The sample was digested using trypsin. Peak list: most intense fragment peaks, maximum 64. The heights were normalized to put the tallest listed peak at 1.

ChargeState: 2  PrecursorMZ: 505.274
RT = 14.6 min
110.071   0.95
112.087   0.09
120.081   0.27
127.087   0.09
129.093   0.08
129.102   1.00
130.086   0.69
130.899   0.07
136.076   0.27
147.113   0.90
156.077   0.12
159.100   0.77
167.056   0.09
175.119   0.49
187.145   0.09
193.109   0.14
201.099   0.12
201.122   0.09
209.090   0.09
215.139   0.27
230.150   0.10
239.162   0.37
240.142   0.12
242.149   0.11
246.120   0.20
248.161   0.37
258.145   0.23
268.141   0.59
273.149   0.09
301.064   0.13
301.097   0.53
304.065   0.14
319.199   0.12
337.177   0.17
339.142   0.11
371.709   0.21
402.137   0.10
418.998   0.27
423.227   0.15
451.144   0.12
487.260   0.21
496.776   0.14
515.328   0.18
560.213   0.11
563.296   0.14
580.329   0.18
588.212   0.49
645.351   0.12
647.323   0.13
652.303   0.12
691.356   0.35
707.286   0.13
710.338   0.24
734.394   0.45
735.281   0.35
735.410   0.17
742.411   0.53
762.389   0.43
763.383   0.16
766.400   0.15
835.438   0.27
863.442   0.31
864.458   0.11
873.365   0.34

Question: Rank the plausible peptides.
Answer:
* [-17.0265]-QRPPTQATK (99%)

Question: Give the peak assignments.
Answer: imm. R-NH3 (112.087), y1-H2O (129.102), y1-NH3 (130.086), y1 (147.113), y2-H2O (230.150), a2 (240.142), y2 (248.161), b2 (268.141), b5-H2O^2 (273.149), y3 (319.199), b6-H2O^2 (337.177), y7^2 (371.709), b5 (563.296), y6 (645.351), b6 (691.356), a7 (734.394), y7 (742.411), b7 (762.389), a8 (835.438), b8 (863.442)

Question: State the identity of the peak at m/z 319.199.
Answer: m/z 319.199 corresponds to y3, i.e. the last 3 residues (ATK), charge 1+.

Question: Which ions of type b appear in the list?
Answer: b2, b5, b6, b7 and b8.

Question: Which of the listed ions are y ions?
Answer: y1, y2, y3, y6 and y7.